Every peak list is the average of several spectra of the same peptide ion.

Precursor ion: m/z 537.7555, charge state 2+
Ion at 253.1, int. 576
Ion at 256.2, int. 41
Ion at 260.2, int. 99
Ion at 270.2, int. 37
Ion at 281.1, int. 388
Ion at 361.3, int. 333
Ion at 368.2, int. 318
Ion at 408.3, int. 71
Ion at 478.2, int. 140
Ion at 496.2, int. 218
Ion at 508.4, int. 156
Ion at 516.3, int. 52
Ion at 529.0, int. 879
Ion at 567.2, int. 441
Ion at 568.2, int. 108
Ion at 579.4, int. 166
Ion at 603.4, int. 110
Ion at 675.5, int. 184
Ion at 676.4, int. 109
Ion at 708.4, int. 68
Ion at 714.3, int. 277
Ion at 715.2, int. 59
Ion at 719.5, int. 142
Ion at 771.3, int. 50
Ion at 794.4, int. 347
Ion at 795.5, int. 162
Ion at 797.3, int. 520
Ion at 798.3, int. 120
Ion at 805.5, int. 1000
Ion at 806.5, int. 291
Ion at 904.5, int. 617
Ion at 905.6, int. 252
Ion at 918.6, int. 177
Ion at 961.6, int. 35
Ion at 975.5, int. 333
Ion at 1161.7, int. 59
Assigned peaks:
253.1 → a2
260.2 → y2
281.1 → b2
361.3 → y3
368.2 → b3
408.3 → b7^2
478.2 → b4-H2O
496.2 → b4
508.4 → y4
529.0 → parent-H2O^2
567.2 → b5
568.2 → b5+i
579.4 → y5
714.3 → b6
715.2 → b6+i
794.4 → y7
795.5 → y7+i
797.3 → b7-H2O
ID: C(+39.99)HSQAFTIK (prob. 99%)
Theoretical neutral mass: 1073.4964 Da | Backbone bonds with an ion: 6 of 8 | Source protein: Aspartate-semialdehyde dehydrogenase (asd, P0A9Q9) | Residues: 273-281 | Stretches of unproven order: C1-H2, I8-K9

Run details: Sample organism: Escherichia coli. Fragmented using HCD. Fragment masses are of low resolution, good to about 0.5 m/z.